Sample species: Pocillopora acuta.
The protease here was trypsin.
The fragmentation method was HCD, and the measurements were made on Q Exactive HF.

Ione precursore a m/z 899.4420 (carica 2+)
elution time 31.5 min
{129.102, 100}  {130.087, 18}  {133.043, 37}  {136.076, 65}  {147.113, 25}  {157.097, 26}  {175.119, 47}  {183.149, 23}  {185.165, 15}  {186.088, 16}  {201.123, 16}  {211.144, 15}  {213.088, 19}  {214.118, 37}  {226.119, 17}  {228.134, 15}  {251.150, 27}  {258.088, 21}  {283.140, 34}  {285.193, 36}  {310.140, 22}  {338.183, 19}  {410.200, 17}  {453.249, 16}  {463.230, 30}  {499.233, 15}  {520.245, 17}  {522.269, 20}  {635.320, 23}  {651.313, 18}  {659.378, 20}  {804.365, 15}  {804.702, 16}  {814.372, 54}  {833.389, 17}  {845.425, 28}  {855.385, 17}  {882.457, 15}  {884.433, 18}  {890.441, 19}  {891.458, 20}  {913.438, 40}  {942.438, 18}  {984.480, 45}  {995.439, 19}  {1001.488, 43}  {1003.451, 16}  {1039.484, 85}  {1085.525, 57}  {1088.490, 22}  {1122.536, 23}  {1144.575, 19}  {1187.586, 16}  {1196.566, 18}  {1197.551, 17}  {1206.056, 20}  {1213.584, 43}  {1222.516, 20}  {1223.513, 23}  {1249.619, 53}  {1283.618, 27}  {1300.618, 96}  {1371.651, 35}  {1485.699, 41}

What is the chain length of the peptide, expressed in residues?
17 amino acid residues.

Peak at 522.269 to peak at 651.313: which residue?
For a gap of 129.044, the match is glutamate (E), with residue mass 129.043.

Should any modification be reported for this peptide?
No, none to report.

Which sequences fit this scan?
- VGGVNASQTAVYEEFAR (very high, 99%)

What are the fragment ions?
- a2+, 129.10
- Y immonium, 136.08
- b2+, 157.10
- y1+, 175.12
- internal-NA, 186.09
- b3+, 214.12
- b5-NH3+, 410.20
- y4+, 522.27
- y5+, 651.31
- y6+, 814.37
- precursor-H2O++, 890.44
- y7+, 913.44
- y8+, 984.48
- y9+, 1085.53
- y10-NH3+, 1196.57
- y10+, 1213.58
- y11+, 1300.62
- y12+, 1371.65
- y13+, 1485.70

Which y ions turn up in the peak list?
y1, y4, y5, y6, y7, y8, y9, y10, y11, y12 and y13.

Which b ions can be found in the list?
b2 and b3.

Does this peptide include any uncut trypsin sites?
Zero missed sites.

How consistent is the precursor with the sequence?
The calculated value is m/z 899.4419, and the resulting error is +0.1 ppm.